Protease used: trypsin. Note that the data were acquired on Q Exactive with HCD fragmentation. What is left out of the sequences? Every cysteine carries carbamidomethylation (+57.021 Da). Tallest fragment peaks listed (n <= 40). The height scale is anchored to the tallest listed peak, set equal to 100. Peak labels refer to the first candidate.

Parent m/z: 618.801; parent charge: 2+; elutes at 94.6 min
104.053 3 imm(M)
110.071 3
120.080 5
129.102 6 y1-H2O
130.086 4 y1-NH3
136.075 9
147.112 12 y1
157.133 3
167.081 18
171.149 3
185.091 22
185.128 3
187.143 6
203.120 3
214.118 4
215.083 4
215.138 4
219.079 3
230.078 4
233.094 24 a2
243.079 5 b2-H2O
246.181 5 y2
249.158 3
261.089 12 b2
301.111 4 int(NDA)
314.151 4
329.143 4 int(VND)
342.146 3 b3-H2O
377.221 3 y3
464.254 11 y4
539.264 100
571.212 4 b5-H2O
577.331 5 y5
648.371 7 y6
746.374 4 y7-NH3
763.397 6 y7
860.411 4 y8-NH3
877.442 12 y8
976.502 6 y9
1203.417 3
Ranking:
#1 EMVNDALSMVK (0.99)
Theoretical neutral mass: 1235.5890 Da